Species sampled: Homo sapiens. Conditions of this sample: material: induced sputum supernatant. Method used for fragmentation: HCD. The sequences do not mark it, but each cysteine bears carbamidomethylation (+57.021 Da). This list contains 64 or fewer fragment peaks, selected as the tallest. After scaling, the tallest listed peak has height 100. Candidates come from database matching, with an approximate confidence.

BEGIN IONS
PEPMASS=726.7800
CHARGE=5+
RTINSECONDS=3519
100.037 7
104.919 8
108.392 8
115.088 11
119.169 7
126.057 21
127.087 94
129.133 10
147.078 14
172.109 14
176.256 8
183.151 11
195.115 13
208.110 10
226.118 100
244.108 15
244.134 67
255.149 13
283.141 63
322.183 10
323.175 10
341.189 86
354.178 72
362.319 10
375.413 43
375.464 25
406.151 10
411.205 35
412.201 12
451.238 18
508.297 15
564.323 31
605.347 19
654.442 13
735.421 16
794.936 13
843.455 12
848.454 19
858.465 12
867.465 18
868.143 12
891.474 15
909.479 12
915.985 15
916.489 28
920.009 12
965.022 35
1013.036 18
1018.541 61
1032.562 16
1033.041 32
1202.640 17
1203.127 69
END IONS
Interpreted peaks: y1 = 147.078, y2 = 244.134, y3 = 341.189, y8 = 848.454, y16²⁺ = 867.465, y17²⁺ = 915.985, y19²⁺ = 1013.036, y23²⁺ = 1203.127, y3-H2O = 323.175, y4-H2O = 451.238, b16-NH3²⁺ = 794.936, b17-NH3²⁺ = 843.455, b18-H2O²⁺ = 891.474, internal PQGQ = 411.205, internal PQQPL = 564.323, y17²⁺ iso1 = 916.489
Peptide candidates: {"NPQQPLPPPAGKPQ[+0.9840]GPPPPPQGGRPHRPPQGQPPQ": "outside chance, 15%", "N[+0.9840]PQQPLPPPAGKPQGPPPPPQGGRPHRPPQGQPPQ": "outside chance, 10%", "NPQQ[+0.9840]PLPPPAGKPQGPPPPPQGGRPHRPPQGQPPQ": "outside chance, 10%", "NPQ[+0.9840]QPLPPPAGKPQGPPPPPQGGRPHRPPQGQPPQ": "outside chance, 10%"}